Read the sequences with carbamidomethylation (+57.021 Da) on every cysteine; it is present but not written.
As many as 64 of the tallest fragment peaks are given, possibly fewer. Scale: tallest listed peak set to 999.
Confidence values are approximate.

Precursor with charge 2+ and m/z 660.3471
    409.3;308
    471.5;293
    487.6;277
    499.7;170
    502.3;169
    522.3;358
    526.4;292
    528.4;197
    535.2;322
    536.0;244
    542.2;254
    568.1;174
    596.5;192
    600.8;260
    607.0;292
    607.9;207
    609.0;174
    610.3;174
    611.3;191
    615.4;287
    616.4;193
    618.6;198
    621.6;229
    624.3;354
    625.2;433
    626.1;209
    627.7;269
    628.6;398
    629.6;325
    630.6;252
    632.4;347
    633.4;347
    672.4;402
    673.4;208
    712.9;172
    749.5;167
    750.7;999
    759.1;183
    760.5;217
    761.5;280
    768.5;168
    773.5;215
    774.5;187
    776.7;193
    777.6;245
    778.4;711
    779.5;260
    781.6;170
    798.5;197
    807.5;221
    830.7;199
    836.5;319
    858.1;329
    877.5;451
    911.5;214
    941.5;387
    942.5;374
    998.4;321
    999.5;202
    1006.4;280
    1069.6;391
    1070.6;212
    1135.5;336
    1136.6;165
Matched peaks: 409.3: y3, 522.3: y4, 778.4: y6, 779.5: y6 isotope, 798.5: b7, 877.5: y7, 911.5: b8, 1006.4: y8, 1135.5: y9, 1136.6: y9 isotope
Ranking:
#1 LAEEVQQIDFK: 99%
PTMs: none
Formula: C59H94N14O20
Calculated mass: 1318.6769 Da
Precursor mass error: +2.1 ppm
Intensity explained: 18%
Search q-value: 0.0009
From protein: Serine protease inhibitor 88Ea (Spn88Ea, Q9VFC2)
Location: 145-155
Protein's organism: Drosophila melanogaster
Observed mass: 1318.680 Da

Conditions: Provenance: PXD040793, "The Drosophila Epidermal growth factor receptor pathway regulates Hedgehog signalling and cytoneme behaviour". The sample was sourced from Drosophila melanogaster. Conditions of this sample: material: whole larvae; genotype: act-Gal4, Gal80ts > UAS-Ihog-RFP; treatment: RFP-Trap pull-down of Ihog-RFP; time: 18 h transgene expression; extract: RFP-Trap immunoprecipitate. Protease: trypsin. Run on LTQ Orbitrap Velos, fragmented with CID. Fragments were measured at unit resolution, so match them within 0.5 m/z.